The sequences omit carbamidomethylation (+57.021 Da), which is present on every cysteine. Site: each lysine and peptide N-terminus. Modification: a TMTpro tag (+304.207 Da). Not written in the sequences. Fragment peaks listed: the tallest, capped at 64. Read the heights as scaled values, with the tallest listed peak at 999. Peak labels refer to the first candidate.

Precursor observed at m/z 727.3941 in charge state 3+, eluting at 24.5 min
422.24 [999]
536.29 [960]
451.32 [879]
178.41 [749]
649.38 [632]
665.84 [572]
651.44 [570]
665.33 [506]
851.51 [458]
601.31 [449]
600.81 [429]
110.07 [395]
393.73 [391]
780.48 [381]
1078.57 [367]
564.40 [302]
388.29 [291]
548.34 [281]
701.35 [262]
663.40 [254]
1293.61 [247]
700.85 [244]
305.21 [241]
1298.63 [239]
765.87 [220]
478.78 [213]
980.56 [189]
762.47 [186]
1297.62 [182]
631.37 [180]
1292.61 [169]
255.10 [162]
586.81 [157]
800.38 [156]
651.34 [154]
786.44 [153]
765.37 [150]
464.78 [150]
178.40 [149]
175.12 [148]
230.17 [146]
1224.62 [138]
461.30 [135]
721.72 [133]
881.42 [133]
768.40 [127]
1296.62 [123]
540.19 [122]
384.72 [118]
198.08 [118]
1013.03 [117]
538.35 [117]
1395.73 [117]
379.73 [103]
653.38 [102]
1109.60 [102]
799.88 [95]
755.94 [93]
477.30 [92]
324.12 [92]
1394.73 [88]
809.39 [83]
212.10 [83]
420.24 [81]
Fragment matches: 110.07 is imm. H, 305.21 is tag ion, 384.72 is b5-H2O^2, 393.73 is b5^2, 422.24 is b6^2, 451.32 is y1, 477.30 is b2, 478.78 is b7^2, 536.29 is b8^2, 548.34 is b3, 564.40 is y2, 600.81 is b9^2, 601.31 is b9^2 iso1, 631.37 is b4-H2O, 649.38 is b4, 651.44 is y3, 665.33 is b10^2, 665.84 is b10^2 iso1, 700.85 is b11^2, 701.35 is b11^2 iso1, 721.72 is p-NH3^3, 762.47 is y4-H2O, 765.37 is b12^2, 765.87 is b12^2 iso1, 780.48 is y4, 786.44 is b5, 799.88 is b13-H2O^2, 800.38 is b13-H2O^2 iso1, 851.51 is y5, 980.56 is y6, 1109.60 is y7, 1224.62 is y8, 1394.73 is y10, 1395.73 is y10 iso1
What it could be:
1. TAATHGLDEEAESLK: 99%
Mods: only the fixed ones | Theoretical neutral mass: 2179.1618 Da | Precursor error: -0.6 ppm | Explained intensity: 68% | Bonds covered: 13 of 14 | Source protein: Coatomer subunit alpha (COPA, P53621) | Location: 761-775 | Protein's organism: Homo sapiens | Precursor neutral mass: 2179.160 Da | Order taken from the database: T1-A2

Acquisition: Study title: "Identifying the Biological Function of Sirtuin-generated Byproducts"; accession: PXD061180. This one is from Homo sapiens. Recorded for this sample: strain: HCT116; material: cell lysate; extract: soluble fraction after 48-58 °C heat gradient; multiplexed treatments: water control, O-acetyl-ADP-ribose, ADP-ribose, nicotinamide, NAD, AMP (1 mM each). The sample was digested using trypsin. Acquisition: HCD on Orbitrap Fusion Lumos.